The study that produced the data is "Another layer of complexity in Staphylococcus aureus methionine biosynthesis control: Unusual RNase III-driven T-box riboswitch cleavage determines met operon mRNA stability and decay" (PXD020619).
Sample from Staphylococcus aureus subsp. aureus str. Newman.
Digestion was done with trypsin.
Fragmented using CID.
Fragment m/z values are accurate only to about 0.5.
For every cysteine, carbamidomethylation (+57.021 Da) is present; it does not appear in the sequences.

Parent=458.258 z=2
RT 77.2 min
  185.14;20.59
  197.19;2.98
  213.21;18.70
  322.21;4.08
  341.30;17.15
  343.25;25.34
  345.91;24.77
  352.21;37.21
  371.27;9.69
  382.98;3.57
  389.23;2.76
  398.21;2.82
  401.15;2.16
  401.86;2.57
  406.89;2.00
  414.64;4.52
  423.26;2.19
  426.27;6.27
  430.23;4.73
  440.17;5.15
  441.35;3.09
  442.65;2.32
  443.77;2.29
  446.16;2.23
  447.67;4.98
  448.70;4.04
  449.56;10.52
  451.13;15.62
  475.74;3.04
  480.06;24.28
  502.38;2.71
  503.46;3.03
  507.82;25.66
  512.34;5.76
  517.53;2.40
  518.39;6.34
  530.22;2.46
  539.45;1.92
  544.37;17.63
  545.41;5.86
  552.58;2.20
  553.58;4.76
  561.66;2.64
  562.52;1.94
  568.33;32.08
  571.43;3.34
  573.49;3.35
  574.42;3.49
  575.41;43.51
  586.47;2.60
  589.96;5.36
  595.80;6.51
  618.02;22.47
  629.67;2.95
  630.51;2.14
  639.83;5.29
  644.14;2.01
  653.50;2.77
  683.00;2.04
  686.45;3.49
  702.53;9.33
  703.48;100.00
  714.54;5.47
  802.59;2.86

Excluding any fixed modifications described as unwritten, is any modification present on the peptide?
Reportable modification: yes; a heavy SILAC label on R7.

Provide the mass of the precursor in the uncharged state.
914.501 Da, i.e. (m/z − 1.00728) × 2.

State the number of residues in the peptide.
7 amino acid residues.

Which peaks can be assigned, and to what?
y1 or a2 = 185.14, b2 = 213.21, b3 = 341.30, y5^2 = 352.21, y2 = 371.27, parent-H2O^2 = 449.56, y3 = 518.39, b5 = 545.41, y4 = 575.41, y5-NH3 = 686.45, y5 = 703.48, y6 = 802.59

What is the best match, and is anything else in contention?
LVQGFWR(+10.01)
Estimated confidence: 99%

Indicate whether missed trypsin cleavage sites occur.
No missed cleavages.

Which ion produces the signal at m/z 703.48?
m/z: 703.48 | Ion: y5 | Description: the last 5 residues (QGFWR), charge 1+